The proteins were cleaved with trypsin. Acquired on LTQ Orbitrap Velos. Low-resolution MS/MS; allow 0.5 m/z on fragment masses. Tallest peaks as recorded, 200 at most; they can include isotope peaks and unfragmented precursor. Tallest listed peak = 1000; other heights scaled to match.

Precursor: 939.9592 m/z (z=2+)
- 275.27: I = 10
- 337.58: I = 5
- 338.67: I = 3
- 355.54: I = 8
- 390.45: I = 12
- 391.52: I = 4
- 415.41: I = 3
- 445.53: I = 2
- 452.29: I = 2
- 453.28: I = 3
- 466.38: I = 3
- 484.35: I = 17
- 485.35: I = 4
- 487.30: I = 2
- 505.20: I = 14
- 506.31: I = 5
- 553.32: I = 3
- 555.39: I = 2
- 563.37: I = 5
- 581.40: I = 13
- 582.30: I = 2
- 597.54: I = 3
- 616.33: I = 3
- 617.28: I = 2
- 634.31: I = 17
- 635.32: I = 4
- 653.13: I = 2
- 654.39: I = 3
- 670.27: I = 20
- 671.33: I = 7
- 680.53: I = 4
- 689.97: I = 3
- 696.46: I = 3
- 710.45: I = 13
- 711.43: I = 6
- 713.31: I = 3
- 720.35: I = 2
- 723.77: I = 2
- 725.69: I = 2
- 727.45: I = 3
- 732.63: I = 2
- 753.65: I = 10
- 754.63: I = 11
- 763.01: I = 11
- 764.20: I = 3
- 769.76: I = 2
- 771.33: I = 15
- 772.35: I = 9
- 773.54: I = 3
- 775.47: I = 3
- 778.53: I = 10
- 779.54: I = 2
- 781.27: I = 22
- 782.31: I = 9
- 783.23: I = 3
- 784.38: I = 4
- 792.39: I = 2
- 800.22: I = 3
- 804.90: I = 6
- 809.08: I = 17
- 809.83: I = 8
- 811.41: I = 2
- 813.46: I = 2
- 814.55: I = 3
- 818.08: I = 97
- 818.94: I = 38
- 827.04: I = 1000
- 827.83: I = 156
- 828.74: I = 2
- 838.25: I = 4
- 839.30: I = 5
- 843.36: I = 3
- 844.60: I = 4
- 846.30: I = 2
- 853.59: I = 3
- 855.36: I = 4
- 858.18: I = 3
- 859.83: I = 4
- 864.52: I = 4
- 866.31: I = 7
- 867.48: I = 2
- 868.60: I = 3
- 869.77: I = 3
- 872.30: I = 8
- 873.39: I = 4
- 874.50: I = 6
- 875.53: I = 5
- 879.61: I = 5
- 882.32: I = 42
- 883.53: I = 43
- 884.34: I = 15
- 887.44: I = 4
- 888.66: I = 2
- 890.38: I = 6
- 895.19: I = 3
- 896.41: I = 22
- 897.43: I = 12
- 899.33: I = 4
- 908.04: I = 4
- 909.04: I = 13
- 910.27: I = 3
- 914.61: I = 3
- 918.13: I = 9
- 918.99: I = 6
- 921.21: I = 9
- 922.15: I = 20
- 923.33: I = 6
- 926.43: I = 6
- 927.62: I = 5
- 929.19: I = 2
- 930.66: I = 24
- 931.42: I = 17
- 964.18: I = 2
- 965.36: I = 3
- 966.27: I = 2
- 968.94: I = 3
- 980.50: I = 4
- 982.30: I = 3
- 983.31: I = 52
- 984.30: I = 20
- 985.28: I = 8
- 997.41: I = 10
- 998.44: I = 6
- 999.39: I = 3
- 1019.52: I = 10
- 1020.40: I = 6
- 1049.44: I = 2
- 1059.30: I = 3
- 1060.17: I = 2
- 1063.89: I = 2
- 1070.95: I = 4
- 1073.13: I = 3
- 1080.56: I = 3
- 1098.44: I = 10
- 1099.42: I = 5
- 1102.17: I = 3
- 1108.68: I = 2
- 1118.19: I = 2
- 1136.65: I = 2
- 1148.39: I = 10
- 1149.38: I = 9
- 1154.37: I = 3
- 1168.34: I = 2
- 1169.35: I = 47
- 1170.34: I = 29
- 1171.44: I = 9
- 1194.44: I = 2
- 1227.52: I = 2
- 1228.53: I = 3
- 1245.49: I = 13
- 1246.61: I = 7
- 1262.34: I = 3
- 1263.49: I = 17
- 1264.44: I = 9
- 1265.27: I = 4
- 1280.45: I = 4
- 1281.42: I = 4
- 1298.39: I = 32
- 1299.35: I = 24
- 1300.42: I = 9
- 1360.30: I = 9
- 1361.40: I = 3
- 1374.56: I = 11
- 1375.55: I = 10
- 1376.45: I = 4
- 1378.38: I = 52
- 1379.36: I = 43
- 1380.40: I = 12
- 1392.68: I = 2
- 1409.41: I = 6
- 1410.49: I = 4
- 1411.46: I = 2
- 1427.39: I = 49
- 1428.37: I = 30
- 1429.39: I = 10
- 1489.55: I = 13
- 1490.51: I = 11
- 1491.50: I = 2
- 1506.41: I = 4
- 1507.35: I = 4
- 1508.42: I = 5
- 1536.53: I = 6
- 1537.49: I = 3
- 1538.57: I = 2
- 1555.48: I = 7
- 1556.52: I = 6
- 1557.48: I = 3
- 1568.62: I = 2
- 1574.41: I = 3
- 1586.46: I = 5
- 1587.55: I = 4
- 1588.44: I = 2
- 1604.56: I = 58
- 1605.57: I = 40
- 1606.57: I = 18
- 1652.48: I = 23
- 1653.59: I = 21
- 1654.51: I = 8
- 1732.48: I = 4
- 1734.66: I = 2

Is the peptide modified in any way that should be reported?
Nope.

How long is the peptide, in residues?
15 residues long.

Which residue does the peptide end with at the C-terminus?
Lysine, K.

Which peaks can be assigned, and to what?
  781.27 y6
  882.32 y7
  983.31 y8
  1169.35 y9
  1298.39 y10
  1427.39 y11
  1652.48 y13
  827.04 y13^2+
  883.53 y14^2+
  896.41 b7
  1604.56 b13
  818.08 y13-18^2+
  782.31 y6 M+1
  897.43 b7 M+1
  984.30 y8 M+1
  1170.34 y9 M+1
  1299.35 y10 M+1
  1428.37 y11 M+1
  1605.57 b13 M+1
  1653.59 y13 M+1

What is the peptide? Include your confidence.
ILPKEEWTTFEDDQK
Confidence: 0.99
Next best: none

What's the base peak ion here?
m/z 827.04 is assigned as y13^2+, that is, the last 13 residues (PKEEWTTFEDDQK), charge 2+.

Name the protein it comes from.
Cytochrome b-c1 complex subunit 7 (BEMITA_LOCUS4059, A0A9P0EYU3), residues 77 to 91.

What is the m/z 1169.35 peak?
The annotation at m/z 1169.35 is y9, which stands for the last 9 residues (WTTFEDDQK), charge 1+.

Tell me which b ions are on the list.
b7 and b13.